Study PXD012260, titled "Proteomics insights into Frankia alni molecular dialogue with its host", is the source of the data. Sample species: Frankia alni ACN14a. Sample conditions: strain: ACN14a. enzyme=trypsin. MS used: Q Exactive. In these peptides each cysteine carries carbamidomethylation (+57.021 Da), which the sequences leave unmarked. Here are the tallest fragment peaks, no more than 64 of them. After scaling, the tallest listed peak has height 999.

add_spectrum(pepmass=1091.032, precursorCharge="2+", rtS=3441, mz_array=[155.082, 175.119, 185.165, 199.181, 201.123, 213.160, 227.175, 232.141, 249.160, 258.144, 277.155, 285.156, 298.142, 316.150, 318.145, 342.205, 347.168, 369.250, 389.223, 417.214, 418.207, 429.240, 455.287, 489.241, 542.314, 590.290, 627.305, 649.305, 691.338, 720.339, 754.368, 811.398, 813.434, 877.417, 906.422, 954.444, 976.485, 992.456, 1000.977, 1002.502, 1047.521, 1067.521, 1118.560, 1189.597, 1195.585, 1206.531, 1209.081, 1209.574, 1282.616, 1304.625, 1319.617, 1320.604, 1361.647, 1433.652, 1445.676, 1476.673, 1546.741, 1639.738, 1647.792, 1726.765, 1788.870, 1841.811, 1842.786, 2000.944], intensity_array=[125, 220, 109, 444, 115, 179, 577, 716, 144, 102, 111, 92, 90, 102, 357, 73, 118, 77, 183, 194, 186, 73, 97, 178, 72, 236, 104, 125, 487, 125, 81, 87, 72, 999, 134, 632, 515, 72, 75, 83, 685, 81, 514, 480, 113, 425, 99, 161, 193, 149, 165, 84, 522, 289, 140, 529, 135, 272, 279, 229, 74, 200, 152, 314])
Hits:
* LLLDSYDGDAAAVWTTAADGR: confident, 99%
Calculated monoisotopic mass: 2180.0386 Da
Intensity explained: 50%
Cleavages seen: 16 of 20
Species: Frankia alni
Order not fixed by the main ion series: L3-D4, G8-D9, V13-W14
Fragment matches: 175.119 is y1, 199.181 is a2, 227.175 is b2, 232.141 is y2, 298.142 is int LDS-H2O, 316.150 is int LDS, 342.205 is int LLD, 347.168 is y3, 418.207 is y4, 455.287 is b4, 489.241 is y5, 542.314 is b5, 590.290 is y6, 691.338 is y7, 976.485 is y9, 992.456 is b9, 1047.521 is y10, 1118.560 is y11, 1189.597 is y12, 1361.647 is y14, 1476.673 is y15, 1639.738 is y16, 1726.765 is y17